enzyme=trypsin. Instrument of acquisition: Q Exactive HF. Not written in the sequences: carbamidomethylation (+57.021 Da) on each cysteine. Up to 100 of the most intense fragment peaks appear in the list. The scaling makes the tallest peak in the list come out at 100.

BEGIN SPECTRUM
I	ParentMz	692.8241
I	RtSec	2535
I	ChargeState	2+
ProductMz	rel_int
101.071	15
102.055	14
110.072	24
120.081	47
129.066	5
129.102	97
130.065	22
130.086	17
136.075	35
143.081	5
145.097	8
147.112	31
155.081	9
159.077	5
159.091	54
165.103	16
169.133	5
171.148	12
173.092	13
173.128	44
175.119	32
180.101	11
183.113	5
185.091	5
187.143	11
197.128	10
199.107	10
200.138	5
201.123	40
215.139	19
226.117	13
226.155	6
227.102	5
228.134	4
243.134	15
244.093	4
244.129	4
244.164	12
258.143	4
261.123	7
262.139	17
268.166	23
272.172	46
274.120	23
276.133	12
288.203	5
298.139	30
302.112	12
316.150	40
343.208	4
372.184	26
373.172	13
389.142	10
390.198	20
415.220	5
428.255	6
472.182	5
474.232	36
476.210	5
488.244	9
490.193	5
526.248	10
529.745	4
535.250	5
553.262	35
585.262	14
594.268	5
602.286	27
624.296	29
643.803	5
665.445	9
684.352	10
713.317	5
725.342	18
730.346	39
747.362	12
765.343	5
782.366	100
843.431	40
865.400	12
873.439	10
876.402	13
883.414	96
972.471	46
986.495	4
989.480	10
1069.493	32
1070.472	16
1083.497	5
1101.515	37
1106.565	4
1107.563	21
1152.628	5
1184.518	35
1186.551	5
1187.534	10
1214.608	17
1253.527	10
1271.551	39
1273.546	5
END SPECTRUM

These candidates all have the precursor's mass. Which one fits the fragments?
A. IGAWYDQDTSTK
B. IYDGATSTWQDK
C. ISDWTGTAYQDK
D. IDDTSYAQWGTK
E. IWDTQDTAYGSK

Choose C, ISDWTGTAYQDK. Count of matched b and y ions: 2 for A, 5 for B, 14 for C, 2 for D and 2 for E.

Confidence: 0.99
Peaks accounted for: 782.37 = y7 | 129.10 = y1-H2O | 883.41 = y8 | 159.09 = immonium W | 173.13 = a2 | 316.15 = b3 | 201.12 = b2 | 1271.55 = y11 | 553.26 = y4 | 136.08 = immonium Y | 1184.52 = y10 | 1069.49 = y9 | 147.11 = y1 | 298.14 = b3-H2O | 624.30 = y5 | 372.18 = y3-H2O | 274.12 = DW-CO internal | 390.20 = y3 | 725.34 = y6 | 130.09 = y1-NH3 | 262.14 = y2 | 101.07 = immonium Q | 585.26 = b5-H2O | 173.09 = TA internal | 373.17 = y3-NH3 | 865.40 = y8-H2O | 302.11 = DW internal | 526.25 = y9-H2O(2+) | 389.14 = SDW internal | 155.08 = TA-H2O internal | 145.10 = TA-CO internal | 535.25 = y9(2+) | 183.11 = b2-H2O | 490.19 = SDWT internal | 765.34 = y7-NH3 | 159.08 = TG internal | 244.09 = QD internal | 244.13 = y2-H2O